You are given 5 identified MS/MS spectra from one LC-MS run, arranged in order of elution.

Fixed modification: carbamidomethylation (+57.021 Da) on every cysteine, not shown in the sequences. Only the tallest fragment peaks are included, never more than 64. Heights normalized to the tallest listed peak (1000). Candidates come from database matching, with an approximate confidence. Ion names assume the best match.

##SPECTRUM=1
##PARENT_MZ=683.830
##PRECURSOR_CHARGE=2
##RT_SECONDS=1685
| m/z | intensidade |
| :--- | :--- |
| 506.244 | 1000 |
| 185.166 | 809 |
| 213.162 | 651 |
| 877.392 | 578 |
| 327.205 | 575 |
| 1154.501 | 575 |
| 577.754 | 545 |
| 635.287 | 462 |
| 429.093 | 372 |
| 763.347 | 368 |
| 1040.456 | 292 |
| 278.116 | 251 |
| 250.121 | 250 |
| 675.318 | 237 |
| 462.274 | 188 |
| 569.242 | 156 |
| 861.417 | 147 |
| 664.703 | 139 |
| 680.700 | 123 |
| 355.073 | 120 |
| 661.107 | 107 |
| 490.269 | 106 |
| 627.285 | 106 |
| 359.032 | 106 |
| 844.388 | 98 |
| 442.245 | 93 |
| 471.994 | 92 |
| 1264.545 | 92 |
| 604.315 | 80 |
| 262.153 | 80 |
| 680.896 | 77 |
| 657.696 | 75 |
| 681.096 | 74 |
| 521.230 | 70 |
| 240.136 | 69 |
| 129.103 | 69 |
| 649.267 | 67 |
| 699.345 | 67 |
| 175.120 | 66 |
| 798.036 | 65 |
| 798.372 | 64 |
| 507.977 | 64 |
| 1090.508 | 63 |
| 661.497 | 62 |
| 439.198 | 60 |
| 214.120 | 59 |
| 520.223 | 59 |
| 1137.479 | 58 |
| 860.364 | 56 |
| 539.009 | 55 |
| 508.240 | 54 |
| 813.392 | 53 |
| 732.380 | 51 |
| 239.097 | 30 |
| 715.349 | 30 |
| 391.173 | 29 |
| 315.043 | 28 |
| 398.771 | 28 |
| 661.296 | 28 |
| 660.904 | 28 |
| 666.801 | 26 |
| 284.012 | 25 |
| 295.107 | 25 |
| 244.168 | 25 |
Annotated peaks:
175.12 → y1
185.17 → a2
213.16 → b2
214.12 → internal VN
250.12 → internal NY-CO
262.15 → y2
278.12 → internal NY
327.21 → b3
439.20 → y7++
442.25 → y4-CH4SO
462.27 → a4
490.27 → b4
506.24 → y4
520.22 → internal NYNQ
569.24 → y9-NH3++
577.75 → y9++
604.32 → b5
627.29 → y10++
635.29 → y5
675.32 → p-NH3++
699.35 → y6-CH4SO
715.35 → b6-NH3
732.38 → b6
763.35 → y6
813.39 → y7-CH4SO
844.39 → b7-NH3
860.36 → y7-NH3
861.42 → b7
877.39 → y7
1040.46 → y8
1137.48 → y9-NH3
1154.50 → y9
Assignment: IVNYNQEPM[+15.9949]SR - very high
Monoisotopic mass: 1365.6347 Da
Order not shown by the fragments: P8-M9

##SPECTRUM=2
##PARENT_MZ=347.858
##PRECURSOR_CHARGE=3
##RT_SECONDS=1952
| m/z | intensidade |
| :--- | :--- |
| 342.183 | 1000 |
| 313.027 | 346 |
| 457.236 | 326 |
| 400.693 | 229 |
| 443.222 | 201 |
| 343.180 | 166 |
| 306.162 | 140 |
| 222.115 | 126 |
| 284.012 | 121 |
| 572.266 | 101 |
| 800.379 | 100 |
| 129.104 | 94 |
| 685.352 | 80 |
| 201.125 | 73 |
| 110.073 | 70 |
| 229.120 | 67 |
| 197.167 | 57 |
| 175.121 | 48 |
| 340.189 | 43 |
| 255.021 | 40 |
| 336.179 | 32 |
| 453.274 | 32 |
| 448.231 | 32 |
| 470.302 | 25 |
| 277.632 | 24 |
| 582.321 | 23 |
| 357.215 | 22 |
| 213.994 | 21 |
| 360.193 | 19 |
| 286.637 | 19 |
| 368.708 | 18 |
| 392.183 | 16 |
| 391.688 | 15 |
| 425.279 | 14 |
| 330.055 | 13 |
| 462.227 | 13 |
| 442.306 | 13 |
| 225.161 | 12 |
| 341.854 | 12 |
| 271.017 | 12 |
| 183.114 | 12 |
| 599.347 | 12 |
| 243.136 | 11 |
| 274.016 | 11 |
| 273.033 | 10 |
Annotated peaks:
110.07 → immonium H
175.12 → y1
222.12 → y3++
225.16 → b2-NH3
229.12 → y5+++
243.14 → internal LE
277.63 → y4-H2O++
286.64 → y4++
306.16 → y2
340.19 → b3-NH3
341.85 → p-H2O+++
342.18 → p-NH3+++
343.18 → y5++
357.22 → b3
360.19 → b6-NH3++
368.71 → b6++
391.69 → y6-H2O++
392.18 → y6-NH3++
400.69 → y6++
442.31 → a4
443.22 → y3
448.23 → y7-H2O++
453.27 → b4-NH3
457.24 → y7++
470.30 → b4
572.27 → y4
582.32 → b5-NH3
599.35 → b5
685.35 → y5
800.38 → y6
Assignment: KIDLEHMR - very high
Monoisotopic mass: 1040.5437 Da
Order not shown by the fragments: none

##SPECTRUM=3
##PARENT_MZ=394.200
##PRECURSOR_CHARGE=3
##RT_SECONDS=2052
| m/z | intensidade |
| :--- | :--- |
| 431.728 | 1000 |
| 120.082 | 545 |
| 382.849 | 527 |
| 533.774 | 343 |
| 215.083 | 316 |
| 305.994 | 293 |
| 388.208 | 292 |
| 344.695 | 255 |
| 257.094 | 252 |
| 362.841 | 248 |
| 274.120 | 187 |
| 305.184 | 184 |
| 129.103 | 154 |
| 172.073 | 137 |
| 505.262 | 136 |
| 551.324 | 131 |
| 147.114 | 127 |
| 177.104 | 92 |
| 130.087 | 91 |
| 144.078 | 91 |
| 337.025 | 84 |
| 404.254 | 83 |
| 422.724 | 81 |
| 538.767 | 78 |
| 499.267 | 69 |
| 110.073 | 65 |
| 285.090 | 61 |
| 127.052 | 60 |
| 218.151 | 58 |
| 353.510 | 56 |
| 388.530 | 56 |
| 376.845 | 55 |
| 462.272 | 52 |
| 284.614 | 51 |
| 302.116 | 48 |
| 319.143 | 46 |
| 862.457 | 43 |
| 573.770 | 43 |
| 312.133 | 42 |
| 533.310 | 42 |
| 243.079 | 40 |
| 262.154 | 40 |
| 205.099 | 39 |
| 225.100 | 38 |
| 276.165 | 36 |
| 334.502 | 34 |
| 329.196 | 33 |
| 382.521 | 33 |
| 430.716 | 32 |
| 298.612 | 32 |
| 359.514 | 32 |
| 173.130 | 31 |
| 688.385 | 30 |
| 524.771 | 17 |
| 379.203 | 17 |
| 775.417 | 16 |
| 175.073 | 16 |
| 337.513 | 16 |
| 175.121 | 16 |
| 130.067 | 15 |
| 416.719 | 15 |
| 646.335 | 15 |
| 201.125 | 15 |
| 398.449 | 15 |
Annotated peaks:
110.07 → immonium H
120.08 → immonium F
129.10 → y1-H2O
130.09 → y1-NH3
144.08 → a2
147.11 → y1
172.07 → b2
175.07 → internal SS
177.10 → internal GF-CO
201.13 → y2-NH3
205.10 → internal GF
218.15 → y2
225.10 → internal SH
276.17 → y5++
302.12 → b3-NH3
305.18 → y3
312.13 → internal SSH
319.14 → b3
344.70 → y6++
379.20 → y7-H2O++
388.21 → y7++
404.25 → y4
422.72 → y8-H2O++
431.73 → y8++
505.26 → y9++
524.77 → y10-H2O++
533.31 → y5-H2O
533.77 → y10++
551.32 → y5
688.39 → y6
775.42 → y7
862.46 → y8
Assignment: NGFSSHFVSAK - very high
Monoisotopic mass: 1179.5673 Da
Order not shown by the fragments: none

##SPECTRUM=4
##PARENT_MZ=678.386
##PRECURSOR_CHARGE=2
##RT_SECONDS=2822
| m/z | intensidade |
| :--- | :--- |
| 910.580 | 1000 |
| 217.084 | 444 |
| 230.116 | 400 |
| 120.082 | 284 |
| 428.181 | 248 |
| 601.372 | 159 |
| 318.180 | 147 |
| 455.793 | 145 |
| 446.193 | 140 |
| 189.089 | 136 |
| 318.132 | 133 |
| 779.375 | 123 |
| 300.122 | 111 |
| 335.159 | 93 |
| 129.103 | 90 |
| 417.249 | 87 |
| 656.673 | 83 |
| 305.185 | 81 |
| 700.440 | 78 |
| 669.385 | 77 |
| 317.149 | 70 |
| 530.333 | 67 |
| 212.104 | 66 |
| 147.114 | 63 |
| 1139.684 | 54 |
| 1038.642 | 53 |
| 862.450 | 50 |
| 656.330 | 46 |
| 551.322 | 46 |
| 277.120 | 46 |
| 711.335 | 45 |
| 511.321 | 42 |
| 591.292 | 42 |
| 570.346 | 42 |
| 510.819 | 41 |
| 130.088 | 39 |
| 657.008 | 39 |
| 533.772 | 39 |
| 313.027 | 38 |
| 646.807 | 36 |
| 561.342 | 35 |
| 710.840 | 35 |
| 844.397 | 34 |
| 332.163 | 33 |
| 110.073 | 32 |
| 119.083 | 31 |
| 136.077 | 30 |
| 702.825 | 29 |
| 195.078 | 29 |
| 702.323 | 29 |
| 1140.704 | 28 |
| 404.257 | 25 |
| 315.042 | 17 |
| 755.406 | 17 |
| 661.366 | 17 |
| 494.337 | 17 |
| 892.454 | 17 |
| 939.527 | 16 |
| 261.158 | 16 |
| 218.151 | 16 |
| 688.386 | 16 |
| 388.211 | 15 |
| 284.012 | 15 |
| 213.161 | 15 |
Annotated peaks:
129.10 → y1-H2O
130.09 → y1-NH3
147.11 → y1
189.09 → a2
212.10 → internal TQ-H2O
213.16 → internal LV
217.08 → b2
230.12 → internal TQ
261.16 → y2
300.12 → b3-H2O
318.13 → b3
318.18 → y3
417.25 → y4
428.18 → b4-H2O
446.19 → b4
455.79 → y9++
494.34 → internal PLVAL
530.33 → y5
561.34 → y11-H2O++
570.35 → y11++
601.37 → y6
656.33 → b6
669.39 → p-H2O++
700.44 → y7
755.41 → b7
910.58 → y9
939.53 → b9
1038.64 → y10
1139.68 → y11
Assignment: SETQPLVALVGNK - very high
Monoisotopic mass: 1354.7456 Da
Order not shown by the fragments: S1-E2, P5-L6

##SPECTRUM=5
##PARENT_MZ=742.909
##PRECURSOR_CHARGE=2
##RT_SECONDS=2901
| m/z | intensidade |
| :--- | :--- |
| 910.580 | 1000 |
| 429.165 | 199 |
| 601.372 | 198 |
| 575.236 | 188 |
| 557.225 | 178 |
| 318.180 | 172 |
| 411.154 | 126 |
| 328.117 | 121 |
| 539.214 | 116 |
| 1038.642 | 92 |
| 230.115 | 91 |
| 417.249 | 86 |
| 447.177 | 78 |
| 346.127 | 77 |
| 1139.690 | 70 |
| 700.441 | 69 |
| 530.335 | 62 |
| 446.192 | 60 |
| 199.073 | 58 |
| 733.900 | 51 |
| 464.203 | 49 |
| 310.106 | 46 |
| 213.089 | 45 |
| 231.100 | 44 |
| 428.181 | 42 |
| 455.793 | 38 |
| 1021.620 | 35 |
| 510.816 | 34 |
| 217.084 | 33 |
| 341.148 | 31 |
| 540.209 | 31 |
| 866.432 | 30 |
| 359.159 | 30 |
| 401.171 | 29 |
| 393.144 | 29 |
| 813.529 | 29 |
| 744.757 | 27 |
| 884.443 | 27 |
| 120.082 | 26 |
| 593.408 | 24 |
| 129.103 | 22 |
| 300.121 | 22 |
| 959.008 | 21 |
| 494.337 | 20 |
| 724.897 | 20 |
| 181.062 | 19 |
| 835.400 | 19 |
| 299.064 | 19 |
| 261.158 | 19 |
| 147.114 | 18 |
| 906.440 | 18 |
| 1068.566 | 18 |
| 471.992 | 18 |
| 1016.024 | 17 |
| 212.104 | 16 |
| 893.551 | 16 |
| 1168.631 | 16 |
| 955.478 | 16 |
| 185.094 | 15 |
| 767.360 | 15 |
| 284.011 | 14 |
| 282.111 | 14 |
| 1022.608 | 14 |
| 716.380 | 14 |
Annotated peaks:
129.10 → y1-H2O
147.11 → y1
199.07 → b2-H2O
212.10 → internal TQ-H2O
213.09 → internal ET-H2O
217.08 → b2
230.12 → internal TQ
231.10 → internal ET
261.16 → y2
318.18 → y3
328.12 → b3-H2O
341.15 → internal ETQ-H2O
346.13 → b3
359.16 → internal ETQ
417.25 → y4
429.17 → b4-H2O
446.19 → internal SETQ
447.18 → b4
455.79 → y9++
494.34 → internal PLVAL
530.34 → y5
557.23 → b5-H2O
575.24 → b5
593.41 → internal PLVALV
601.37 → y6
700.44 → y7
733.90 → p-H2O++
767.36 → b7-H2O
813.53 → y8
866.43 → b8-H2O
884.44 → b8
893.55 → y9-NH3
910.58 → y9
955.48 → b9
1021.62 → y10-NH3
1038.64 → y10
1068.57 → b10
1139.69 → y11
Assignment: ESETQPLVALVGNK - very high
Monoisotopic mass: 1483.7882 Da
Order not shown by the fragments: E1-S2

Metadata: The sample analysed here came from Homo sapiens. Fragmentation mode: HCD.